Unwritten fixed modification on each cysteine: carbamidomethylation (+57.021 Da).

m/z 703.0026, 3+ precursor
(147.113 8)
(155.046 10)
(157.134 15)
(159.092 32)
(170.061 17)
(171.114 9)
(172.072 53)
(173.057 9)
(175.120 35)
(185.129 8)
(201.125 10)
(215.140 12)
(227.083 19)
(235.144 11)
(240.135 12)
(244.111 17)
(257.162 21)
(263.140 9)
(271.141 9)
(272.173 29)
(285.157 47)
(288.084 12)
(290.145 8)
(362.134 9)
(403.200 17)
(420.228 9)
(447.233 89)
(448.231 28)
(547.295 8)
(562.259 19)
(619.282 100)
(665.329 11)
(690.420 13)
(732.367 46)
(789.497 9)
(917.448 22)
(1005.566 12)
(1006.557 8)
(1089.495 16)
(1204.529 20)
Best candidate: GNIYVWGLN[Deamidated]GDGQLGDGTNR
Chance of being right: 98%
PTMs: deamidation on N9
Formula: C90H135N27O32
Theoretical neutral mass: 2105.9766 Da
Explained intensity: 69%
Cleavages seen: 11 of 19
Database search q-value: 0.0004
Neutral mass: 2105.986 Da
Fragment assignments:
155.046 b2-NH3
159.092 imm. W
171.114 internal-GL
172.072 b2
173.057 internal-N[Deamidated]G
175.120 y1
235.144 internal-YV-CO
244.111 internal-WG
257.162 a3
263.140 internal-YV
285.157 b3
288.084 internal-N[Deamidated]GD
447.233 y4
547.295 b5
562.259 y5
619.282 y6
732.367 y7
917.448 y9
1089.495 y11
1204.529 y12

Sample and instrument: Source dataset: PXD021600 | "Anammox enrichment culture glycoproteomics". The study's record names Candidatus Kuenenia stuttgartensis and Candidatus Brocadia sapporoensis. The sample: material: enrichment culture biomass. Enzyme: trypsin. Mass spectrometer: Q Exactive. Fragmentation method: HCD.